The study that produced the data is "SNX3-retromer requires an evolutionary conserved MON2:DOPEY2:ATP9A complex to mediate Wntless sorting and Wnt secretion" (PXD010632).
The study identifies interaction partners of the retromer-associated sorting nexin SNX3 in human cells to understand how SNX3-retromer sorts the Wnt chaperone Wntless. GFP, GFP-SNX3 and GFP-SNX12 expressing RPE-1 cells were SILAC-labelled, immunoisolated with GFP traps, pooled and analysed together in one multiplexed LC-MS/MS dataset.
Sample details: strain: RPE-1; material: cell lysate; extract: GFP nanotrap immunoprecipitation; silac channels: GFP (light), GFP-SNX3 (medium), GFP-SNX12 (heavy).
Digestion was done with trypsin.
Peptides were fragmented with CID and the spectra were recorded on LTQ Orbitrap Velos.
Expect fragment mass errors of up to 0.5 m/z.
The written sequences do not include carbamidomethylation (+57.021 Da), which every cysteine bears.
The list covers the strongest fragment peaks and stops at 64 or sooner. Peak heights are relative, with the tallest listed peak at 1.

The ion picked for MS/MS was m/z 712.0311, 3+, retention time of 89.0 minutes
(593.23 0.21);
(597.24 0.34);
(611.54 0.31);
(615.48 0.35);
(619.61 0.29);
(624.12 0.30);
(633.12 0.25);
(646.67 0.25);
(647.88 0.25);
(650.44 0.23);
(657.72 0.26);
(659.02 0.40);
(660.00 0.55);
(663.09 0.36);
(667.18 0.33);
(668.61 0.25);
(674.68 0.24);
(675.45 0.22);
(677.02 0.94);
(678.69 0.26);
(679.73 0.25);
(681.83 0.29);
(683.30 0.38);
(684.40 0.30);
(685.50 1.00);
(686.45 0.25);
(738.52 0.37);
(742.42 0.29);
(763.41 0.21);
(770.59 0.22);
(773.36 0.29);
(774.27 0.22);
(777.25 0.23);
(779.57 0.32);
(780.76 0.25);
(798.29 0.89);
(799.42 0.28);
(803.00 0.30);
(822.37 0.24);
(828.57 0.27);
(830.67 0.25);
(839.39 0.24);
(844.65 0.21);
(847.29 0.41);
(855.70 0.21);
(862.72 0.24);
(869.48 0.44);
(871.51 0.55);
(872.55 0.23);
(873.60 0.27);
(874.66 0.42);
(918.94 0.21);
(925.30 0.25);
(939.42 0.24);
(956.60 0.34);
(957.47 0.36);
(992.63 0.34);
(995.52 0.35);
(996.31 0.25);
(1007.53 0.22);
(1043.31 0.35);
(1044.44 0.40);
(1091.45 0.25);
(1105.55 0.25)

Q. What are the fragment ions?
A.
y6	685.50
y7 +L	798.29
y8 +A	869.48
y9 +S	956.60
y19^2+	995.52
b10	992.63
b11 +V	1091.45
y6 M+1	686.45
y7 M+1	799.42

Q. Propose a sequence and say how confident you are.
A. GSGGEWK[+8.0142]GPQVSSALNLDTSK[+8.0142], 99%

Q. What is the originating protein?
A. Neuroblast differentiation-associated protein AHNAK (AHNAK, Q09666), residues 5592 to 5612.

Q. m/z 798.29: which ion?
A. What appears at m/z 798.29 is y7, namely the last 7 residues (LNLDTSK), charge 1+.

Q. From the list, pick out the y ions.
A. y6, y7, y8, y9 and y19.